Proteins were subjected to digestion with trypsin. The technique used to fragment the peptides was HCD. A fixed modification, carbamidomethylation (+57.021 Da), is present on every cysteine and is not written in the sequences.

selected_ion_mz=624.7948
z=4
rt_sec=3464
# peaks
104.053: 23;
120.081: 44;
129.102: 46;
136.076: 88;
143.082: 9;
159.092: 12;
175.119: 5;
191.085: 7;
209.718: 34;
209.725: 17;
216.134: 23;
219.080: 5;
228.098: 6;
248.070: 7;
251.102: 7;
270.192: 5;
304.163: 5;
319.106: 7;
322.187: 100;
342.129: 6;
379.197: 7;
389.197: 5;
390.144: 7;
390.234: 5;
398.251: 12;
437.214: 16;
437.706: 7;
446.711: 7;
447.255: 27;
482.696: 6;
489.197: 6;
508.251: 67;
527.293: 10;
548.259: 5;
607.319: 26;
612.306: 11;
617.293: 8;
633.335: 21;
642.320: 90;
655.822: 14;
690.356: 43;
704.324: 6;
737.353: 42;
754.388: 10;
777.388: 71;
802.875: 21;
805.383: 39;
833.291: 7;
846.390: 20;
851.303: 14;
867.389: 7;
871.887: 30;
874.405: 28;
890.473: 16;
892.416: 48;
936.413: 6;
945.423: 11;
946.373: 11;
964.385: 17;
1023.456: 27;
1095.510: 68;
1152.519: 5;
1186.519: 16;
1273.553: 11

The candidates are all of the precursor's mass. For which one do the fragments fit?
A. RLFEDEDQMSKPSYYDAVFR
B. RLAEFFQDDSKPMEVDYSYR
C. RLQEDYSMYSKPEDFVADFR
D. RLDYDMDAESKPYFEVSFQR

C, that is, RLQEDYSMYSKPEDFVADFR. For the b and y ions, the match counts are 6 for A, 2 for B, 26 for C and 2 for D.

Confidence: 0.99
Ion assignments: 175.119 [y1] | 322.187 [y2] | 437.214 [y3] | 508.251 [y4] | 607.319 [y5] | 304.163 [y5++] | 754.388 [y6] | 1095.510 [y9] | 548.259 [y9++] | 612.306 [y10++] | 655.822 [y11++] | 737.353 [y12++] | 802.875 [y13++] | 846.390 [y14++] | 270.192 [b2] | 398.251 [b3] | 527.293 [b4] | 642.320 [b5] | 805.383 [b6] | 892.416 [b7] | 446.711 [b7++] | 1023.456 [b8] | 1186.519 [b9] | 1273.553 [b10] | 871.887 [b14++] | 945.423 [b15++] | 874.405 [b7-H2O] | 437.706 [b7-H2O++] | 936.413 [b15-H2O++] | 1152.519 [b19-H2O++] | 777.388 [a6] | 191.085 [internal SM-CO] | 216.134 [internal SK] | 219.080 [internal SM] | 251.102 [internal YS] | 342.129 [internal PED] | 379.197 [internal YSK] | 489.197 [internal PEDF] | 104.053 [imm M] | 120.081 [imm F] | 136.076 [imm Y]